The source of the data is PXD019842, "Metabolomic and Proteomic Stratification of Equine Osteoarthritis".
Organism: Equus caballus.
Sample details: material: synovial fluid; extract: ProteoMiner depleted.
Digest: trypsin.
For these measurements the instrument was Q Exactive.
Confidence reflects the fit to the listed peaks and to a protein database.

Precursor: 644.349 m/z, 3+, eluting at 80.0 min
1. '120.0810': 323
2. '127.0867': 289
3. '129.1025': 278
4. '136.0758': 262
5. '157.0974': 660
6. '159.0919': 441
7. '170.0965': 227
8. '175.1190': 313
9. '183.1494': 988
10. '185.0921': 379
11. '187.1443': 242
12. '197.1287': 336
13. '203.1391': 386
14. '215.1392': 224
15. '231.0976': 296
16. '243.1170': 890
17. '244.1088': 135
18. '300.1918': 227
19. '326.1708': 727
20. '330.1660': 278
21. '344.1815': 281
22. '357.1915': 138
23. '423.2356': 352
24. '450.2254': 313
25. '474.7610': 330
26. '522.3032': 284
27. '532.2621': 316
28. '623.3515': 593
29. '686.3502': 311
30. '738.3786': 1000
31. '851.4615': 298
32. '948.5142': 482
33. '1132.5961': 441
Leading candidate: ITEVWGIPSPIDTVFTR (confident, 99%)
Formula: C90H139N21O26; Calculated monoisotopic mass: 1930.0200 Da; Explained intensity: 68%; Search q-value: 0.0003; Protein: SMB domain-containing protein (F6VTD3); Precursor neutral mass: 1930.025 Da; Order taken from the database: I1-T2, V4-G6, P8-S9, F15-T16
Peak annotations: 120.0810 imm(F), 157.0974 internal-PS-CO, 159.0919 imm(W), 175.1190 y1, 185.0921 internal-PS, 187.1443 a2, 197.1287 b2-H2O, 215.1392 b2, 231.0976 internal-TE, 244.1088 internal-WG, 326.1708 b3-H2O, 330.1660 internal-TEV, 344.1815 b3, 357.1915 internal-WGI, 423.2356 y3, 474.7610 y8++, 522.3032 y4, 623.3515 y5, 686.3502 b6, 738.3786 y6, 851.4615 y7, 948.5142 y8, 1132.5961 y10